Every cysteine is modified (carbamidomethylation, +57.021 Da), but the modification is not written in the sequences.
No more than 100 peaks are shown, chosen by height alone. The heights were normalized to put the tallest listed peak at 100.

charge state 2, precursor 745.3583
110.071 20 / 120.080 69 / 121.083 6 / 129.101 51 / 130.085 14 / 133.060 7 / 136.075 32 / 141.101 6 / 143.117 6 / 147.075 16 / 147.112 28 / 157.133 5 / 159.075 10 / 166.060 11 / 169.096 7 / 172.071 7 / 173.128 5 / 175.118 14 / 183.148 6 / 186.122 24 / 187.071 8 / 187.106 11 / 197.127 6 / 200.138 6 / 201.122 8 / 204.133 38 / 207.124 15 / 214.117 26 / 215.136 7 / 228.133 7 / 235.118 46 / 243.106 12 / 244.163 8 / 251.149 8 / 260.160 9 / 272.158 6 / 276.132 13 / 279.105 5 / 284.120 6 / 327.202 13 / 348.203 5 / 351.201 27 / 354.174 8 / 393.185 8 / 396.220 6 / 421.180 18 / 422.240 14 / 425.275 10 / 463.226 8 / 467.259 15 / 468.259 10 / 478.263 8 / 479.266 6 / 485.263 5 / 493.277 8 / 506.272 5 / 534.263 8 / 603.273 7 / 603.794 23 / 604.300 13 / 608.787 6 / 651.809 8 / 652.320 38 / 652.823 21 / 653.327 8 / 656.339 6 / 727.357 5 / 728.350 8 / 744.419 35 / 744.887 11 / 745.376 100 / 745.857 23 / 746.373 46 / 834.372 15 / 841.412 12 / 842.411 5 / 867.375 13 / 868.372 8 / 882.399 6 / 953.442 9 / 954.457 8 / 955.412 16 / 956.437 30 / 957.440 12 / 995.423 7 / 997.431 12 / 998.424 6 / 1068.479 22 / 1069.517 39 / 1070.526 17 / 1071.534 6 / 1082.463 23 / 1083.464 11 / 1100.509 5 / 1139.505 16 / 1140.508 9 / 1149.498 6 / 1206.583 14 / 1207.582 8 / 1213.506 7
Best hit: DAPHLDGQYAAFGK (confidence 99%)
Theoretical neutral mass: 1488.6997 Da; Matched intensity: 57%; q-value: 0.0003; Neutral mass: 1488.702 Da; Residues the ladder does not order: D1-A2, G7-Q8
Explained peaks:
mz,ion
147.11,y1
204.13,y2
351.20,y3
422.24,y4
493.28,y5
656.34,y6
841.41,y8
956.44,y9
1069.52,y10
1206.58,y11
603.79,y11^2
652.32,y12^2
187.07,b2
284.12,b3
421.18,b4
534.26,b5
834.37,b8
997.43,b9
1068.48,b10
1139.51,b11
129.10,y1-18
130.09,y1-17
186.12,y2-18
187.11,y2-17
159.08,a2
393.19,a4
506.27,a5
141.10,internal AP-28
169.10,internal AP
207.12,internal PH-28
235.12,internal PH
251.15,internal HL
276.13,internal AFG
348.20,internal PHL
463.23,internal PHLD
110.07,imm H
120.08,imm F
136.08,imm Y
121.08,imm F iso1
604.30,y11^2 iso1
652.82,y12^2 iso1
653.33,y12^2 iso2
842.41,y8 iso1
957.44,y9 iso1
1070.53,y10 iso1
1071.53,y10 iso2
1140.51,b11 iso1
1207.58,y11 iso1

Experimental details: Sample conditions: organism: human gut metagenome; material: feces (ex vivo cultured gut microbiota). Proteins were digested with trypsin. The spectra come from Orbitrap Exploris 480, and fragmentation was by HCD.